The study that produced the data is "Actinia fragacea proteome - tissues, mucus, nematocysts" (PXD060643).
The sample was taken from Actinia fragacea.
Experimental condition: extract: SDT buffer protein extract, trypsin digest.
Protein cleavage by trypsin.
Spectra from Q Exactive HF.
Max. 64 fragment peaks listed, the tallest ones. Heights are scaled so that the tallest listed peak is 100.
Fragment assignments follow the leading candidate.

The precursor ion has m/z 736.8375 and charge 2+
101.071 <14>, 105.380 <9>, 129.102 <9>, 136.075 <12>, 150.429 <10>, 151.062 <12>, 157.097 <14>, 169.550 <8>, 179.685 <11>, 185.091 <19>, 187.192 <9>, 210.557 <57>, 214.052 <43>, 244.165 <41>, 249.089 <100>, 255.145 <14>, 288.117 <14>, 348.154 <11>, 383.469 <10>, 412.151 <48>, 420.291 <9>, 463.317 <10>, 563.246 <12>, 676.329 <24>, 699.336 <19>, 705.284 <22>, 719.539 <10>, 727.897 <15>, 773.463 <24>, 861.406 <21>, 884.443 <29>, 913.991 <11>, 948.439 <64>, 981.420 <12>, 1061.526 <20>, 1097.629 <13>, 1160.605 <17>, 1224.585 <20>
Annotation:
244.165 y2 +PK
563.246 y5 +GM(+15.99)D
676.329 y6 +L
861.406 y8 +GQ
948.439 y9 +S
1061.526 y10 +I
1224.585 y11 +Y
249.089 b2 +TM(+15.99)
412.151 b3 +Y
129.102 y1-H2O
884.443 y9-CH4SO
185.091 b2-CH4SO
348.154 b3-CH4SO
101.071 Q immonium
136.075 Y immonium
Rank 1: TM(+15.99)YISGQLGM(+15.99)DPK
Chance of being right: 0.90
Modifications: oxidation on M2 and oxidation on M10 | Bond coverage: 7 of 12 | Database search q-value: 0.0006 | From protein: 2-iminobutanoate/2-iminopropanoate deaminase-like isoform X2 (LOC116288938, A0A6P8HGF7) | Order taken from the database: T1-M2, G6-Q7, G9-D11, P12-K13